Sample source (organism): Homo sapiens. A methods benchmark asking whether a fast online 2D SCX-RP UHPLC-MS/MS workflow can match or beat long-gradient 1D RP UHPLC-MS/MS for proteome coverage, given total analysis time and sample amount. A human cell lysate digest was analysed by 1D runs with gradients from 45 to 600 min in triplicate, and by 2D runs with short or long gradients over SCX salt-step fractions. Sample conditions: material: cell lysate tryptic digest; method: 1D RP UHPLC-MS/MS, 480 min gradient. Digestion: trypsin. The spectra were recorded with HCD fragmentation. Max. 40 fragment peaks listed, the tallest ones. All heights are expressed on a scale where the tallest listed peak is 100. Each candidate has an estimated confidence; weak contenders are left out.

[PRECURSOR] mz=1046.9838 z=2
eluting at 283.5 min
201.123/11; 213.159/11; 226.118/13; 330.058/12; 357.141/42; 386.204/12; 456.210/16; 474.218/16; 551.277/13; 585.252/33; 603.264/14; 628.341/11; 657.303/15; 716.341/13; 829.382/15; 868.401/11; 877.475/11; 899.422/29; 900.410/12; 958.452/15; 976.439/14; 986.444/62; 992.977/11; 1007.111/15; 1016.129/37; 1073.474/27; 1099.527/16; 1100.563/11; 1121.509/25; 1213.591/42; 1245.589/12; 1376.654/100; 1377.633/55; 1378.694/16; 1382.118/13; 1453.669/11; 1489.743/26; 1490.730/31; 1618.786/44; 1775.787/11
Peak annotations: [(551.28, "y4"), (899.42, "y7 +ANY"), (986.44, "y8 +S"), (1099.53, "y9 +L"), (1213.59, "y10 +N"), (1376.65, "y11 +Y"), (1489.74, "y12 +I"), (1618.79, "y13 +E"), (474.22, "b5"), (603.26, "b6 +E"), (716.34, "b7 +I"), (386.20, "y3-H2O"), (357.14, "b4-H2O"), (456.21, "b5-H2O"), (585.25, "b6-H2O"), (976.44, "b9-NH3"), (201.12, "int TV")]
Best match: TDGTVEIYNLSANYFQEK at M+1 - 0.90
Formula: C93H138N22O33
Calculated mass: 2090.9797 Da
Matched intensity: 56%
Cleavages seen: 8 of 17
Neutral mass: 2091.953 Da (M+1 peak)